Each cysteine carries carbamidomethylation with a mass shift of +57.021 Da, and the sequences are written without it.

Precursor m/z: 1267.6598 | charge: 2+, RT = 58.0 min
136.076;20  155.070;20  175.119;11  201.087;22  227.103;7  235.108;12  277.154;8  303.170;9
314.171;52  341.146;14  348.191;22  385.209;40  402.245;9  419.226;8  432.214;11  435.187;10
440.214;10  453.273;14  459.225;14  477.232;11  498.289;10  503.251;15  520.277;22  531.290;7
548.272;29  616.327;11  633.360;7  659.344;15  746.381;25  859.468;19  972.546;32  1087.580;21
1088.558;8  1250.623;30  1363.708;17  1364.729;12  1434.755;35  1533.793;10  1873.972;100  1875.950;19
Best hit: AELAYLPENVALYDLLSGAENLR
Confidence in the match: 0.99
Other candidates: none
Mods: none; Calculated mass: 2533.3064 Da; Error: -0.5 ppm; Matched intensity: 81%; Cleavages seen: 16 of 22; Precursor neutral mass: 2533.305 Da
Fragment matches:
136.076;20(imm(Y))  155.070;20(none)  175.119;11(y1)  201.087;22(b2)  227.103;7(internal PE)  235.108;12(internal AY)  277.154;8(internal YL)  303.170;9(none)
314.171;52(b3)  341.146;14(internal PEN)  348.191;22(internal LAY)  385.209;40(b4)  402.245;9(y3)  419.226;8(none)  432.214;11(none)  435.187;10(none)
440.214;10(internal PENV)  453.273;14(none)  459.225;14(none)  477.232;11(internal ELAY)  498.289;10(none)  503.251;15(internal YLPE)  520.277;22(a5)  531.290;7(y4)
548.272;29(b5)  616.327;11(none)  633.360;7(none)  659.344;15(y6)  746.381;25(y7)  859.468;19(y8)  972.546;32(y9)  1087.580;21(y10)
1088.558;8(none)  1250.623;30(y11)  1363.708;17(y12)  1364.729;12(none)  1434.755;35(y13)  1533.793;10(none)  1873.972;100(y17)  1875.950;19(b17)

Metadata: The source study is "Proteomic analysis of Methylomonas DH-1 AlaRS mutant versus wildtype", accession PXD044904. Species: Methylomonas sp. Sample conditions: strain: DH-1; material: cells; medium: nitrate mineral salts medium with 20% methane. Protease: trypsin. These are HCD spectra acquired on Q Exactive Plus.